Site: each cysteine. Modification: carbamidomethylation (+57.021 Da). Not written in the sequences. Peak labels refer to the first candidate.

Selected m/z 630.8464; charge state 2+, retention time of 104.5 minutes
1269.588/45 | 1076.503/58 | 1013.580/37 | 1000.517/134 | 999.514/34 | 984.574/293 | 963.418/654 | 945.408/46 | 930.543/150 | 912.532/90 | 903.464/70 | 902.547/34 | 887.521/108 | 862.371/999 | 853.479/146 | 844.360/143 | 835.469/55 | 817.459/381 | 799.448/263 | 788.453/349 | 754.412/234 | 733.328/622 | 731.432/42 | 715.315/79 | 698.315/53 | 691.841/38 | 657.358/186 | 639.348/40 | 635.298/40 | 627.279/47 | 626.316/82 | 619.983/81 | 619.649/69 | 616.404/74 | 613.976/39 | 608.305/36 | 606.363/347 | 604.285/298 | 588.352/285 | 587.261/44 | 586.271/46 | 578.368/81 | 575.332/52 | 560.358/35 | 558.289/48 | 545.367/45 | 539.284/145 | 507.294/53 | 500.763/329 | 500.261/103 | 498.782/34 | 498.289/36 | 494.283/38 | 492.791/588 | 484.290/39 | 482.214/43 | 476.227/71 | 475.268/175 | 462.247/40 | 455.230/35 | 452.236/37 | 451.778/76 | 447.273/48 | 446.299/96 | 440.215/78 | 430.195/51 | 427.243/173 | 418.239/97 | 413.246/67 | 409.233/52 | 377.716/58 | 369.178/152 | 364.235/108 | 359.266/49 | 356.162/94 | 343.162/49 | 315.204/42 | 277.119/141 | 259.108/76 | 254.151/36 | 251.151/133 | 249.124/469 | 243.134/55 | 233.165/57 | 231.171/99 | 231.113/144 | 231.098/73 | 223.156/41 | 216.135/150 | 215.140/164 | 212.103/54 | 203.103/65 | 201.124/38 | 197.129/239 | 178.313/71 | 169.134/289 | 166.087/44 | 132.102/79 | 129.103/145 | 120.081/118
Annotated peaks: 132.102 -> y1 +L, 231.171 -> y2 +V, 359.266 -> y3 +K, 446.299 -> y4 +S, 545.367 -> y5 +V, 616.404 -> y6 +A, 731.432 -> y7 +D, 788.453 -> y8 +G, 887.521 -> y9 +V, 984.574 -> y10 +P, 492.791 -> y10++, 277.119 -> b2 +EF, 259.108 -> b2-H2O, 356.162 -> b3-H2O, 455.230 -> b4-H2O, 627.279 -> b6-H2O, 698.315 -> b7-H2O, 249.124 -> a2, 254.151 -> internal-PVG, 315.204 -> internal-VSK, 343.162 -> internal-VGDA, 369.178 -> internal-PVGD, 440.215 -> internal-PVGDA, 539.284 -> internal-PVGDAV, 120.081 -> F immonium
Match: EFPVGDAVSKVL
Probability: 99%
Other possibilities: none found
Error: +1.7 ppm
Cleavages seen: 10 of 11
Observed mass: 1259.678 Da
Residues the ladder does not order: E1-F2

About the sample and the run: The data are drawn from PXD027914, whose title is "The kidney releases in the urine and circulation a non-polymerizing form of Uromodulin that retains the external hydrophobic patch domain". Derived from Homo sapiens. Sample details: method: Orbitrap Fusion Lumos, chymotrypsin digest, EThcD. Cleavage enzyme: chymotrypsin. Fragmentation was carried out by HCD.